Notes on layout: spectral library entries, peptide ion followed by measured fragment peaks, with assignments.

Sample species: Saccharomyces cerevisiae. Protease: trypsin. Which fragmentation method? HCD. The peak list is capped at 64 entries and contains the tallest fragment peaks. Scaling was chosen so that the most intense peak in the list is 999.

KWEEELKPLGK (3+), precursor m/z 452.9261
```
* mz[102.0554]=39 "Imm-E"
* mz[110.0718]=36
* mz[120.0812]=303
* mz[129.1027]=474 "y1-H2O+"
* mz[130.0657]=18
* mz[130.0869]=77 "y1-NH3+"
* mz[136.0761]=114
* mz[143.1183]=62
* mz[147.1135]=92 "y1+"
* mz[159.0921]=72 "Imm-W"
* mz[170.0607]=21
* mz[171.1133]=126
* mz[173.1300]=25
* mz[175.1192]=37
* mz[177.1032]=26
* mz[181.0984]=28
* mz[183.1497]=56
* mz[186.1245]=22 "y2-H2O+"
* mz[201.1243]=40
* mz[204.1353]=102 "y2+"
* mz[207.6398]=30 "y4++"
* mz[211.1449]=24
* mz[216.0995]=28
* mz[219.1506]=33
* mz[233.6302]=20
* mz[242.1872]=19
* mz[275.1728]=113
* mz[288.1352]=21
* mz[292.1309]=19
* mz[298.1563]=19 "b2-NH3+"
* mz[317.2201]=42 "y3+"
* mz[368.7029]=21
* mz[374.2417]=62
* mz[396.2611]=22 "y4-H2O+"
* mz[414.2730]=172 "y4+"
* mz[420.1880]=20
* mz[447.2512]=24 "prec-NH3+++"
* mz[466.2562]=51
* mz[474.2358]=22
* mz[488.2853]=86
* mz[491.2624]=20
* mz[502.2331]=22
* mz[519.2595]=27
* mz[537.2888]=32
* mz[542.3704]=43 "y5+"
* mz[589.3328]=232
* mz[606.3220]=22 "y10-NH3++"
* mz[614.8338]=27 "y10++"
* mz[630.2910]=26
* mz[647.3177]=20
* mz[652.3148]=45
* mz[655.4540]=21 "y6+"
* mz[660.3602]=43
* mz[685.2896]=30 "b5-NH3+"
* mz[702.3064]=27 "b5+"
* mz[718.3903]=19
* mz[736.4013]=264
* mz[765.4108]=27
* mz[775.4115]=55
* mz[776.3976]=18
* mz[787.4021]=18 "a6+"
* mz[793.4232]=999
* mz[815.3953]=29 "b6+"
* mz[913.5350]=22 "y8+"
```
Posterior probability: 0.99